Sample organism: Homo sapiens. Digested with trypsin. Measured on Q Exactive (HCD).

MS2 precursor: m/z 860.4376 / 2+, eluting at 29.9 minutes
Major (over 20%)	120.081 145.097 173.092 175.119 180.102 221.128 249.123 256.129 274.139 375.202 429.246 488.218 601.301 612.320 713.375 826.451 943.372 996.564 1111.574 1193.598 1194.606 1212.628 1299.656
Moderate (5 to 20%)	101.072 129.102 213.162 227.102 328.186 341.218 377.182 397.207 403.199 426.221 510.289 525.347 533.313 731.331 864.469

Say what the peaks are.
y1+ +R = 175.12, y3+ +NH = 426.22, y5+ +SV = 612.32, y6+ +T = 713.38, y7+ +L = 826.45, y9+ +GI = 996.56, y10+ +D = 1111.57, y11+ +T = 1212.63, y12+ +S = 1299.66, b2+ +TA = 173.09, b3+ +T = 274.14, y11-H2O+ = 1194.61, b3-H2O+ = 256.13, b4-H2O+ = 403.20, a2+ = 145.10, int(TF-CO) = 221.13, int(TF) = 249.12, imm(F) = 120.08

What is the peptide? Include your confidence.
TATFSTDGILTSVNHR (confident)

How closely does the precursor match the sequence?
Theoretical m/z = 860.4367, thus error = +1.1 ppm.

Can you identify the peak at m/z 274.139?
The peak at m/z 274.139 belongs to b3+, i.e. the first 3 residues (TAT), charge 1+.